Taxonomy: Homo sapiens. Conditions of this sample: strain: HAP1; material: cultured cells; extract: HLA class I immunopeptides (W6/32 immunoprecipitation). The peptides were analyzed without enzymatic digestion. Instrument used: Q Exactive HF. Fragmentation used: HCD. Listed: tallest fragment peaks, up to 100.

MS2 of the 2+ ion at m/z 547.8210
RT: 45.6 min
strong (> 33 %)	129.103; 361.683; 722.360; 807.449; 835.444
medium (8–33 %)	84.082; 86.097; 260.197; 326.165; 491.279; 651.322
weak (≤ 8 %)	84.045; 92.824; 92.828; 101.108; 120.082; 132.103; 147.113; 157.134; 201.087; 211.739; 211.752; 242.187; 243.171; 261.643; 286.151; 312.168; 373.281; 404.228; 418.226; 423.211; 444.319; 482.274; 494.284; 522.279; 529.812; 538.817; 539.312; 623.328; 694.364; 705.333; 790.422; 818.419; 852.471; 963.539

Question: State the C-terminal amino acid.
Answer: Leucine or isoleucine [L/I].

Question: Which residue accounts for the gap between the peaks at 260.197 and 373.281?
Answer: The gap comes to 113.084. The residue that fits is leucine or isoleucine (L/I), residue mass 113.084.

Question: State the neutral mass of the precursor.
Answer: M = (m/z − 1.00728) × 2 = 1093.627 Da.

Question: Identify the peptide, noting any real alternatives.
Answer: REHVEAIKI
Confidence: secure, 99%
Competing matches: none in contention

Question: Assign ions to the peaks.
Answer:
835.444: b7
361.683: b6++
807.449: a7
722.360: b6
260.197: y2
86.097: immonium L/I
326.165: b5++
84.082: immonium K-NH3
651.322: b5
243.171: y2-NH3
242.187: y2-H2O
694.364: a6
538.817: precursor-H2O++
482.274: b8++
423.211: b3
522.279: b4
418.226: b7++
132.103: y1
963.539: b8
494.284: a4
261.643: b4++
705.333: b6-NH3
539.312: precursor-NH3++
818.419: b7-NH3
623.328: a5
373.281: y3
101.108: immonium K
444.319: y4
286.151: b2
84.045: immonium E-H2O
201.087: EA internal

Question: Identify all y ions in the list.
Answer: y1, y2, y3 and y4.

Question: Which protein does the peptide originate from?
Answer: Outer kinetochore KNL1 complex subunit ZWINT (ZWINT, O95229), residues 104 to 112.

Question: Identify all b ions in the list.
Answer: b2, b3, b4, b5, b6, b7 and b8.

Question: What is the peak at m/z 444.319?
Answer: The identity of the m/z 444.319 peak is y4: the last 4 residues (AIKI), charge 1+.